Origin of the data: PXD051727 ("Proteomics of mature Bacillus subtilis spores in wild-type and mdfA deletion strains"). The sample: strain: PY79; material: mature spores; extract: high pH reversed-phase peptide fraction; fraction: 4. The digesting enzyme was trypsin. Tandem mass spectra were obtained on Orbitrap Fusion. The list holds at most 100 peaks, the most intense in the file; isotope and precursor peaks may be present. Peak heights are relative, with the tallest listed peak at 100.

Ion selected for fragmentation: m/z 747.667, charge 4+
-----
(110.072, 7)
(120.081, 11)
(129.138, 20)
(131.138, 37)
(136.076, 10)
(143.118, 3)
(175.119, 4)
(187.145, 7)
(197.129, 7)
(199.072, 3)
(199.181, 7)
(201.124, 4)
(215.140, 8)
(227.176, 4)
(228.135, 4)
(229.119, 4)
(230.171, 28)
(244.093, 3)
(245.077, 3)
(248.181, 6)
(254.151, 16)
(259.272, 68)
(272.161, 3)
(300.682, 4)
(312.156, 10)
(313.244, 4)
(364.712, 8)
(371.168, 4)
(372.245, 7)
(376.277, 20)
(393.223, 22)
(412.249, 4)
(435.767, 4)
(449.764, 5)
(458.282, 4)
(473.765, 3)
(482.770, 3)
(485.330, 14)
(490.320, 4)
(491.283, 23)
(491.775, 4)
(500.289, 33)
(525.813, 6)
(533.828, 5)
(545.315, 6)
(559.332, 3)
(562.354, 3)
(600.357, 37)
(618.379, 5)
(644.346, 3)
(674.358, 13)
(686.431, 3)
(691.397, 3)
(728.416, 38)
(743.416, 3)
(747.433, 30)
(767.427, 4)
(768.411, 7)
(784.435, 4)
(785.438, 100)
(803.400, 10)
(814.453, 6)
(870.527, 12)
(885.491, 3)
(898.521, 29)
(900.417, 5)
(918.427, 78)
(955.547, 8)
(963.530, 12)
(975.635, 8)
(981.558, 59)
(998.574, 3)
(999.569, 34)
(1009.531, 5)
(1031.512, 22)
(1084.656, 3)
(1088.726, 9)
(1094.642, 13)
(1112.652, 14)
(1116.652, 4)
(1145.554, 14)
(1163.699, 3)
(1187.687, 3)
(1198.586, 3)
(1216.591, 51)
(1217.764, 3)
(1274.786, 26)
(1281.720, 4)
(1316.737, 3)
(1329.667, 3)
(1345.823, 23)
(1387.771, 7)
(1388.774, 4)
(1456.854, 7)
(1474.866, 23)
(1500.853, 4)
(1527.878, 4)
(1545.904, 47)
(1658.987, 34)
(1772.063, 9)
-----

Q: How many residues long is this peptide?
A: 21 residues.

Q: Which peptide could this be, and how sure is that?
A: (tmt)-DLSEEDINALLAEAGELK(tmt)QNK(tmt) 0.99

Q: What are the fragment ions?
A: 129.138 (tag reporter), 131.138 (tag reporter), 230.171 (whole tag), 376.277 (y1), 458.282 (b2), 490.320 (y2), 545.315 (b3), 618.379 (y3), 674.358 (b4), 743.416 (precursor-NH3^4), 803.400 (b5), 900.417 (b6-H2O), 918.427 (b6), 975.635 (y4), 1031.512 (b7), 1088.726 (y5), 1145.554 (b8), 1198.586 (b9-H2O), 1216.591 (b9), 1217.764 (y6), 1274.786 (y7), 1329.667 (b10), 1345.823 (y8), 1456.854 (y9-H2O), 1474.866 (y9), 1545.904 (y10), 1658.987 (y11), 1772.063 (y12)

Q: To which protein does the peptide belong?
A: Ornithine carbamoyltransferase (argF, P18186), residues 19 to 39.

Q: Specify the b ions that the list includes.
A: b2, b3, b4, b5, b6, b7, b8, b9 and b10.

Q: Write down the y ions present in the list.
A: y1, y2, y3, y4, y5, y6, y7, y8, y9, y10, y11 and y12.

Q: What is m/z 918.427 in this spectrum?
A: m/z 918.427: b6, the first 6 residues (DLSEED), charge 1+.